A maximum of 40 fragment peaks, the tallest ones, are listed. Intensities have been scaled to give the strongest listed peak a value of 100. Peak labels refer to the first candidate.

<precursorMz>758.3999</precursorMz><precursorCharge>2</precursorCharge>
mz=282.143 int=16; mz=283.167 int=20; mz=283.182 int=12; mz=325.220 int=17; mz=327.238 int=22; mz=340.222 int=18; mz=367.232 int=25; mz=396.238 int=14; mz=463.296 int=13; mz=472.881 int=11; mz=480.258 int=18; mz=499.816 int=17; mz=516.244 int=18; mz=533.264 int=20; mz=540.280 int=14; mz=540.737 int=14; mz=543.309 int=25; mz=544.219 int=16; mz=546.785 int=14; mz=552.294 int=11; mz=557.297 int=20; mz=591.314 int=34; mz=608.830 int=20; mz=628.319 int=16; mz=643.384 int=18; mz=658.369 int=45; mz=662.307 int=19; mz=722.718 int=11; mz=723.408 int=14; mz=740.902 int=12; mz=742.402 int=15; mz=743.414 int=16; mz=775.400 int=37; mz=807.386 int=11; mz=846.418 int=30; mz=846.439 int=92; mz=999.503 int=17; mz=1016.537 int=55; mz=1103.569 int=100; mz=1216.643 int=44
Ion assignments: 533.26 = y4 | 662.31 = y5 | 775.40 = y6 | 846.44 = y7 | 480.26 = y8 2+ | 1016.54 = y9 | 1103.57 = y10 | 552.29 = y10 2+ | 1216.64 = y11 | 608.83 = y11 2+ | 658.37 = y12 2+ | 557.30 = b6 | 516.24 = y4-NH3 | 999.50 = y9-NH3 | 282.14 = b3-H2O | 723.41 = b8-H2O
Rank 1: EAVLSGIALEDDKR (confidence 99%)
Formula: C64H110N18O24; Precursor error: -5.8 ppm; Bonds covered: 9 of 13; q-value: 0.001; Neutral mass: 1514.785 Da

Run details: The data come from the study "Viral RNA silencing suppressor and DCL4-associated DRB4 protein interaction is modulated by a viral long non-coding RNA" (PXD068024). Sample from Nicotiana benthamiana. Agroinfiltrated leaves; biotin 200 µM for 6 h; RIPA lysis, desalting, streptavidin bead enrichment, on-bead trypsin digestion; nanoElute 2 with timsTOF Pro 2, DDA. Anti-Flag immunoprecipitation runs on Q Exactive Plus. The sample: material: leaf; treatment: TurboID-EYFP-p14 (bait); extract: streptavidin enrichment of biotinylated proteins; dose: 200 µM biotin; time: 40 h post-infiltration plus 6 h biotin; method: timsTOF Pro 2, DDA. Cleavage enzyme: trypsin.